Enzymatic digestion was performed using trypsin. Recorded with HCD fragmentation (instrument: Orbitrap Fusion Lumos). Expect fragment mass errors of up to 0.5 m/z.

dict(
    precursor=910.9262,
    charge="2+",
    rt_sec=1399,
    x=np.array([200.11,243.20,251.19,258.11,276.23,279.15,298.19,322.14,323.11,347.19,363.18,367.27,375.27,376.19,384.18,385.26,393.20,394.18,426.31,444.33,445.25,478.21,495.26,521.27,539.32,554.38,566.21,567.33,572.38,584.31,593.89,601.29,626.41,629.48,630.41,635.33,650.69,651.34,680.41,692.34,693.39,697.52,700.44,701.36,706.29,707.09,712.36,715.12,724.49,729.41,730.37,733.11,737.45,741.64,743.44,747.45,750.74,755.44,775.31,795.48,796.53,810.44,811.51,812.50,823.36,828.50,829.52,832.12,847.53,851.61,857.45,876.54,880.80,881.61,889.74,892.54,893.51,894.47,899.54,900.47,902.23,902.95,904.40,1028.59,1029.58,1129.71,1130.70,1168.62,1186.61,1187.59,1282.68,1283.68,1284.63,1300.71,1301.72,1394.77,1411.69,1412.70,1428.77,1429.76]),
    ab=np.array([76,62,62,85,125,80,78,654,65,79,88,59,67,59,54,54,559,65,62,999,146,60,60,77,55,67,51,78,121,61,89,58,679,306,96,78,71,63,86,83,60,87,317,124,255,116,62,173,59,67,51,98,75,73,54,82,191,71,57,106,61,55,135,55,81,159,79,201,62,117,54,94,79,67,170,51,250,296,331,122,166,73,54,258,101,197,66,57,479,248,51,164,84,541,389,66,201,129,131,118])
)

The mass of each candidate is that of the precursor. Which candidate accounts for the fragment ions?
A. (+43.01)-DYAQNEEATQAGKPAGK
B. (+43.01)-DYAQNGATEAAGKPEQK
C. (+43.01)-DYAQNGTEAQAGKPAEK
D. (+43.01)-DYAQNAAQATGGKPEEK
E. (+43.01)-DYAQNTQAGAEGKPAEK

Option C, (+43.01)-DYAQNGTEAQAGKPAEK. Looking at matched b and y ions, we get 14 for A, 16 for B, 24 for C, 15 for D and 19 for E.

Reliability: 85%
Assignments:
258.11,y2-18
276.23,y2
322.14,b2
347.19,y3
375.27,b3-18
393.20,b3
394.18,b3 M+1
426.31,y4-18
444.33,y4
445.25,y4 M+1
521.27,b4
554.38,y5-18
572.38,y5
593.89,y12^2
629.48,y6
630.41,y6 M+1
635.33,b5
692.34,b6
700.44,y7
701.36,y7 M+1
715.12,y14^2
775.31,b7-18
810.44,y8-18
811.51,y8-17
812.50,y8-17 M+1
828.50,y8
829.52,y8 M+1
832.12,y16^2
899.54,y9
900.47,y9 M+1
902.23,precursor-18^2
904.40,b8-18
1028.59,y10
1029.58,y10 M+1
1129.71,y11
1130.70,y11 M+1
1168.62,y12-18
1186.61,y12
1187.59,y12 M+1
1282.68,y13-18
1283.68,y13-17
1284.63,y13-17 M+1
1300.71,y13
1301.72,y13 M+1
1411.69,y14-17
1412.70,y14-17 M+1
1428.77,y14
1429.76,y14 M+1